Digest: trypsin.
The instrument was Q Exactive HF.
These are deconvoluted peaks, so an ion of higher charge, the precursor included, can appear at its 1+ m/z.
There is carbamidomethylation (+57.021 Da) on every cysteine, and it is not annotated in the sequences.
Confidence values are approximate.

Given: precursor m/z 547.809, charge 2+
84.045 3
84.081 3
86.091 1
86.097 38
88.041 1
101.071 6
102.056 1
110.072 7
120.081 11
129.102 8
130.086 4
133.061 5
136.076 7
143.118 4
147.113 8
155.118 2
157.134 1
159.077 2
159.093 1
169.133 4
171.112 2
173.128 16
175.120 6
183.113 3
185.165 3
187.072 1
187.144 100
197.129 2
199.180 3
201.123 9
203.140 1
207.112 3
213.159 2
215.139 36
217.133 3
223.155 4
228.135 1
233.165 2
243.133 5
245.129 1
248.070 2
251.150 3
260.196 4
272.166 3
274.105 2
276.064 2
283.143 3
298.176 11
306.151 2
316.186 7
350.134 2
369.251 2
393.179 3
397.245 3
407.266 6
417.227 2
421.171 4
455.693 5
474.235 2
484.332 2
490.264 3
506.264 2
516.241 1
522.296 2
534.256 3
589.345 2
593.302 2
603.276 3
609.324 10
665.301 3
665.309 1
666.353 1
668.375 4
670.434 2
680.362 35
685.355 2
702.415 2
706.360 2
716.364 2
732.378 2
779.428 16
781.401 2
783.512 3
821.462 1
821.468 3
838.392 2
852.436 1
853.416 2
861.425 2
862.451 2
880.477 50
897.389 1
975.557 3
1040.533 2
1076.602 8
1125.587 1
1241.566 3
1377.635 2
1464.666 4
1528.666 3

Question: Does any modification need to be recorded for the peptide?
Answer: None.

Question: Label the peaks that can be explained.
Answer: 187.144 -> a2; 880.477 -> y8; 86.097 -> imm(L/I); 215.139 -> b2; 680.362 -> y6; 779.428 -> y7; 173.128 -> internal TV-CO; 298.176 -> b3-H2O; 120.081 -> imm(F); 609.324 -> y5; 201.123 -> internal TV; 147.113 -> y1; 129.102 -> y1-H2O; 316.186 -> b3; 407.266 -> y3; 421.171 -> internal ASDF; 260.196 -> y2; 143.118 -> internal VA-CO; 130.086 -> y1-NH3; 84.081 -> imm(K-NH3); 975.557 -> y9-H2O; 183.113 -> internal TV-H2O; 397.245 -> b4-H2O; 350.134 -> internal SDF; 171.112 -> internal VA; 522.296 -> y4; 159.077 -> internal AS; 197.129 -> b2-H2O; 274.105 -> internal ASD; 88.041 -> imm(D)

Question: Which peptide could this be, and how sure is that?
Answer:
- TLTVASDFIK [confident]

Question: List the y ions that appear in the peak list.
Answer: y1, y2, y3, y4, y5, y6, y7 and y8.